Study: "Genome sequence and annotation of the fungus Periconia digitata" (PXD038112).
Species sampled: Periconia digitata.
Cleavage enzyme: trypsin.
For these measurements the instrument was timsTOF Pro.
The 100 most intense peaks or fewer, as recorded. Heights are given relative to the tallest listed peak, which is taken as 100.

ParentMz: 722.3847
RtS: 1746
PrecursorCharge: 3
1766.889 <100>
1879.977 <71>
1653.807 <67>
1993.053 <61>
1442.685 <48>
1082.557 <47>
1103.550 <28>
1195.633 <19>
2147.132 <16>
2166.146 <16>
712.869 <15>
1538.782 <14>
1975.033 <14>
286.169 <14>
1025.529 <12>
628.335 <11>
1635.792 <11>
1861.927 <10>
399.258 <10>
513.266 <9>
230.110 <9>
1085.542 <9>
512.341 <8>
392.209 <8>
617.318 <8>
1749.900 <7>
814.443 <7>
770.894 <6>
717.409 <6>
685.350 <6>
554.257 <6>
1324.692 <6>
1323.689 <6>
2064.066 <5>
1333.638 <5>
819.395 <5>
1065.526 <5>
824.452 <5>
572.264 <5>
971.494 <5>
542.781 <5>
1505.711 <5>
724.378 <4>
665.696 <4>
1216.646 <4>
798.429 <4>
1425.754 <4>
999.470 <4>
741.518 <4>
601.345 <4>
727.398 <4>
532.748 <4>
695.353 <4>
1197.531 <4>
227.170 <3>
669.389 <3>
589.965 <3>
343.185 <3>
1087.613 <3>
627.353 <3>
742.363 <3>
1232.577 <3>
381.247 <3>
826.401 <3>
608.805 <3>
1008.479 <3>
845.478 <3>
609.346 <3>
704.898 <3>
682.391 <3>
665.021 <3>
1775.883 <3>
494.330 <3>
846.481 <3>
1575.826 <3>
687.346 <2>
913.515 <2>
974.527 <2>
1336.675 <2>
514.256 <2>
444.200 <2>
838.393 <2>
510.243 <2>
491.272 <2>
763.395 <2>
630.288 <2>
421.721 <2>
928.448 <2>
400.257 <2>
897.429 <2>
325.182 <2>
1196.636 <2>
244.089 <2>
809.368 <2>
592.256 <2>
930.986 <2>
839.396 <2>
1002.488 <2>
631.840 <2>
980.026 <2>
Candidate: TALLLDNTQLGPNSVHVSSAK
Confidence: confident, 99%
Modifications: none; Precursor mass error: -7.6 ppm; Intensity explained: 60%; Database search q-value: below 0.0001; Protein match: RRM domain-containing protein (PDIGIT_LOCUS13774, A0A9W4XR55); Position in protein: 56-76; Order taken from the database: T1-A2, P12-N13, S19-K21
Peaks accounted for:
- 230.110: int(TQ)
- 381.247: b4-18
- 392.209: y4
- 399.258: b4
- 491.272: y5
- 494.330: b5-18
- 512.341: b5
- 513.266: y10^2
- 628.335: y6
- 665.021: y19^3
- 712.869: y14^2
- 724.378: b7-17
- 727.398: y7
- 814.443: y8
- 824.452: b8-18
- 930.986: b18^2
- 1025.529: y10
- 1065.526: y11-17
- 1082.557: y11
- 1195.633: y12
- 1196.636: y12 iso1
- 1323.689: y13
- 1324.692: y13 iso1
- 1538.782: y15
- 1635.792: y16-18
- 1653.807: y16
- 1766.889: y17
- 1879.977: y18
- 1975.033: y19-18
- 1993.053: y19